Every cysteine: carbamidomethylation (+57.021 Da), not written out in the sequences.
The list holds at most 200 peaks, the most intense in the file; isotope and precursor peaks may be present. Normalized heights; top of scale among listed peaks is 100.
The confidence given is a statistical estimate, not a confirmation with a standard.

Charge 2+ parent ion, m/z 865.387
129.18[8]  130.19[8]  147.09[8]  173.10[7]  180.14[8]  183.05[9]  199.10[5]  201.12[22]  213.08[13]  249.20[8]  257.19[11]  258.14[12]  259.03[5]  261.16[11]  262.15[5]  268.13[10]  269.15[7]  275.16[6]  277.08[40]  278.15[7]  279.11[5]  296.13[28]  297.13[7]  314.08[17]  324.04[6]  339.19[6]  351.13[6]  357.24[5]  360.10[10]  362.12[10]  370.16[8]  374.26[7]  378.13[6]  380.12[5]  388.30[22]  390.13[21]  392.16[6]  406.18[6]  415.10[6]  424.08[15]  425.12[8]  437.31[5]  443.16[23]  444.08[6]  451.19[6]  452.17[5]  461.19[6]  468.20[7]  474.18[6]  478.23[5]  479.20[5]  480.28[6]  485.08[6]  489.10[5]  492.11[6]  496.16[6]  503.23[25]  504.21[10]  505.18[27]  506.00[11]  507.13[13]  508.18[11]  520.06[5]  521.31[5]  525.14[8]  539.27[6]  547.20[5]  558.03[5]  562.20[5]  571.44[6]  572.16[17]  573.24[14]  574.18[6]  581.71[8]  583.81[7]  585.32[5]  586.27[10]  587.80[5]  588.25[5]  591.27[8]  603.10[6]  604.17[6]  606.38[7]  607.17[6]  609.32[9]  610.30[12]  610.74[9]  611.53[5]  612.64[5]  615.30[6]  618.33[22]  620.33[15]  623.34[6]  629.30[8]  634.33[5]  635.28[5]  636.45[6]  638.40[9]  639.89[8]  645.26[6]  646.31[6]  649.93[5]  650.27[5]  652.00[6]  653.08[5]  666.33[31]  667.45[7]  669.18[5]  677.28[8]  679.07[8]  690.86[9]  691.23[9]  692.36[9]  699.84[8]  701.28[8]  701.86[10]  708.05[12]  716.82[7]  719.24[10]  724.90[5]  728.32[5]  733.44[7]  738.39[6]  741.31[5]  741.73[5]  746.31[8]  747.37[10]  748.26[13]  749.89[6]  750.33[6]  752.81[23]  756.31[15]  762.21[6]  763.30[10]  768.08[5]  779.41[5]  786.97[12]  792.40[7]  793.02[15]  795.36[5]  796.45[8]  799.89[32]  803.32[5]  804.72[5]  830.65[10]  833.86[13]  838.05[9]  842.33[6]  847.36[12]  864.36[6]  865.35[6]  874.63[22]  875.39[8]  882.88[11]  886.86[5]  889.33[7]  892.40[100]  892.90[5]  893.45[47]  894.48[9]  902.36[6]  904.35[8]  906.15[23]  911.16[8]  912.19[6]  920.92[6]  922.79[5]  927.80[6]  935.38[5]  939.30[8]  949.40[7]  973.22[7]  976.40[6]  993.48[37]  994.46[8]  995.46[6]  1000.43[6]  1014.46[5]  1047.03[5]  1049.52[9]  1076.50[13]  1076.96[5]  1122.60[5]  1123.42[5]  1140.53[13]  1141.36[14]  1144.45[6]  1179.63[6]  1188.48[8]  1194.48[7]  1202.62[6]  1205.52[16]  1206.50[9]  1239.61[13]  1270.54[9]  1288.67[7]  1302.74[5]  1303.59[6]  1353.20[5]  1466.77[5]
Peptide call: EAIM(ox)EM(ox)TPEYDLQK
How sure: secure, 99%
Runners-up: n/a
Modifications: oxidation on M4 and oxidation on M6 | Elemental formula: C73H116N16O28S2 | Calculated mass: 1728.7586 Da | Cleavages seen: 12 of 13 | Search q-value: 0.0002 | Protein: FeMo cofactor biosynthesis protein NifB (Tery_4133, Q10X83) | Residues: 329-342
Peak assignments: y1 (147.09) | y2 (275.16) | y3 (388.30) | y4 (503.23) | y5 (666.33) | y6 (795.36) | y7 (892.40) | y8 (993.48) | y9 (1140.53) | b2 (201.12) | b3 (314.08) | b4 (461.19) | b8 (935.38) | y2-H2O (257.19) | y2-NH3 (258.14) | y3-H2O (370.16) | y8-NH3 (976.40) | b2-H2O (183.05) | b3-H2O (296.13) | b4-H2O (443.16) | b5-H2O (572.16) | b6-H2O (719.24) | a2 (173.10) | a5 (562.20) | b4-H2O iso1 (444.08) | y4 iso1 (504.21) | y5 iso1 (667.45) | y8 iso1 (994.46)

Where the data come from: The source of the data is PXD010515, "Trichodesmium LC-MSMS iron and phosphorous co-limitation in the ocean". The sample derives from Trichodesmium erythraeum IMS101. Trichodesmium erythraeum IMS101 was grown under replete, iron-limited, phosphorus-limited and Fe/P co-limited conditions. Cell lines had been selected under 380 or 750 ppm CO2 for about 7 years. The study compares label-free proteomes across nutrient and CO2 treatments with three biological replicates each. Recorded for this sample: strain: IMS101. Digestion of the proteins employed trypsin. The instrument was Orbitrap Fusion. Low-resolution MS/MS; allow 0.5 m/z on fragment masses.